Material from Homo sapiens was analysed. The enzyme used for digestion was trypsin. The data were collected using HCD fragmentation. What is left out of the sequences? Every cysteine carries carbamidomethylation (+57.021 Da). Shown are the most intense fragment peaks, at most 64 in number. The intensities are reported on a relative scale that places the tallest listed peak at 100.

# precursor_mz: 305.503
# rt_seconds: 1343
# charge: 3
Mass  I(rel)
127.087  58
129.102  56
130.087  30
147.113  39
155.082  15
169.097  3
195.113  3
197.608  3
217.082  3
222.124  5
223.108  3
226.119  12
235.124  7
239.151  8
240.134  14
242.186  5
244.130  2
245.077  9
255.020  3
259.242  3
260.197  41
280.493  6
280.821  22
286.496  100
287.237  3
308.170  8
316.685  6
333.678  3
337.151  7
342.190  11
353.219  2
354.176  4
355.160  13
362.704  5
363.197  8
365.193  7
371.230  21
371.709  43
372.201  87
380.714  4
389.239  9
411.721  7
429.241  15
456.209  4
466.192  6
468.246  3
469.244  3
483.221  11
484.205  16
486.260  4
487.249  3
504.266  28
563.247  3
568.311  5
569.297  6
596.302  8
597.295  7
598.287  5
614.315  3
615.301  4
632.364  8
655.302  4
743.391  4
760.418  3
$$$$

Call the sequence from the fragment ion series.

The precursor's neutral mass is 913.487 Da, given m/z 305.503 and charge 3+.

y-ion ladder, read starting at the C-terminus, from H2O plus a proton (19.018):
y1 147.113: +128.095 = K
y2 260.197: +113.084 = L/I
y3 389.239: +129.042 = E
y4 504.266: +115.027 = D
y5 632.364: +128.098 = K
y6 760.418: +128.054 = Q
Last y -> MH+ (whole peptide): 154.08 = tentatively G + P, order unknown

From a start of one proton (1.007), the b ions read from the N-terminal end:
b2 155.082: +154.075 = tentatively G + P, order unknown
b(n) 655.302: +500.220 = an unresolved gap
Interval from the last b ion to the full peptide (MH+ less H2O): 241.18 = tentatively K + L/I, order unknown

Reading, N- to C-terminus: [154.075 Da]QKDELK (unresolved stretches are given as masses). Any L could be I.

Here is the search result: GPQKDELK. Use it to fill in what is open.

GP accounts for the 154.075 gap (calc. 154.074).
Whole peptide: calculated 913.487 Da, measured 913.487.

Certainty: 99%
Matched peaks: 147.113 = y1; 260.197 = y2; 389.239 = y3; 504.266 = y4; 632.364 = y5; 316.685 = y5²⁺; 760.418 = y6; 380.714 = y6²⁺; 429.241 = y7²⁺; 286.496 = y7³⁺; 155.082 = b2; 655.302 = b6; 129.102 = y1-H2O; 130.087 = y1-NH3; 242.186 = y2-H2O; 371.230 = y3-H2O; 486.260 = y4-H2O; 308.170 = y5-NH3²⁺; 743.391 = y6-NH3; 371.709 = y6-H2O²⁺; 372.201 = y6-NH3²⁺; 197.608 = b4-NH3²⁺; 127.087 = a2; 217.082 = int. DE-CO; 226.119 = int. PQ; 244.130 = int. KD; 245.077 = int. DE; 469.244 = int. PQKD; 598.287 = int. PQKDE